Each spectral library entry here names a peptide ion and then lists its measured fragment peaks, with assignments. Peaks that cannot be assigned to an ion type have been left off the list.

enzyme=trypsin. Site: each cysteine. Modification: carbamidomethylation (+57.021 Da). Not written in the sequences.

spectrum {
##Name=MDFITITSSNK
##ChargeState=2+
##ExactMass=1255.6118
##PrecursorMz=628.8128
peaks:
87.055 = 16.8% = immonium N
104.053 = 11.3% = immonium M
120.081 = 54.7% = immonium F
129.102 = 100.0% = y1-H2O
130.086 = 10.7% = y1-NH3
147.113 = 14.8% = y1
247.075 = 17.9% = b2
394.142 = 9.6% = b3
536.271 = 9.0% = y5
608.276 = 7.9% = b5
649.350 = 6.4% = y6
721.362 = 12.3% = b6
750.398 = 17.0% = y7
863.490 = 4.3% = y8
}
Estimated confidence: 0.99

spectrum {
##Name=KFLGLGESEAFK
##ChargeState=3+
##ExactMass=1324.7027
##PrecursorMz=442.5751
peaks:
101.108 = 3.7% = a1
102.055 = 58.3% = immonium E
120.081 = 100.0% = immonium F
129.102 = 58.6% = y1-H2O
130.086 = 22.3% = y1-NH3
143.117 = 17.0% = int. LG-CO
147.113 = 42.2% = y1
159.077 = 20.7% = int. GE-CO
171.111 = 3.8% = int. LG
187.071 = 25.6% = int. GE
189.087 = 8.8% = int. ES-CO
201.087 = 5.1% = int. EA
217.082 = 23.7% = int. ES
276.170 = 8.6% = b2
288.119 = 18.2% = int. SEA
294.181 = 35.3% = y2
365.219 = 34.7% = y3
371.244 = 12.1% = b3-H2O
384.178 = 14.5% = y7^2
389.255 = 4.4% = b3
418.281 = 8.4% = a4
428.264 = 8.8% = b4-H2O
446.276 = 61.0% = b4
476.251 = 4.7% = y4-H2O
494.260 = 11.0% = y4
531.363 = 3.2% = a5
541.350 = 2.9% = b5-H2O
559.361 = 17.2% = b5
563.281 = 3.2% = y5-H2O
581.292 = 44.3% = y5
616.379 = 9.7% = b6
692.318 = 4.7% = y6-H2O
710.331 = 4.9% = y6
749.343 = 8.5% = y7-H2O
767.359 = 22.4% = y7
}
Estimated confidence: 0.99

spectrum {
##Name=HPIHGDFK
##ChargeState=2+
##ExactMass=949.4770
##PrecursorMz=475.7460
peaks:
70.065 = 8.0% = immonium P
84.081 = 15.9% = immonium K-NH3
86.096 = 3.3% = immonium L/I
101.107 = 2.0% = immonium K
110.071 = 100.0% = immonium H
120.081 = 11.3% = immonium F
129.102 = 29.0% = y1-H2O
130.086 = 12.6% = y1-NH3
147.113 = 24.5% = y1
183.149 = 7.2% = int. PI-CO
195.088 = 1.0% = int. HG
211.144 = 1.1% = int. PI
235.119 = 20.1% = b2
251.151 = 2.7% = int. IH
276.170 = 4.9% = y2-H2O
294.181 = 42.2% = y2
302.149 = 1.8% = y5^2
310.115 = 13.6% = int. HGD
320.155 = 1.0% = b6-H2O^2
329.158 = 5.5% = b6^2
330.192 = 26.0% = b3-H2O
348.203 = 7.5% = b3
407.216 = 6.7% = y7^2
409.208 = 1.1% = y3
423.198 = 3.8% = int. IHGD
457.184 = 3.1% = int. HGDF
466.230 = 6.5% = y4
466.743 = 6.0% = precursor-H2O^2
520.252 = 13.4% = int. PIHGD
585.276 = 2.7% = y5-H2O
603.288 = 14.6% = y5
639.300 = 19.0% = b6-H2O
657.313 = 6.3% = b6
667.320 = 3.3% = int. PIHGDF
716.374 = 5.9% = y6
795.417 = 1.1% = y7-H2O
804.377 = 2.1% = b7
813.424 = 14.6% = y7
}
Estimated confidence: 0.99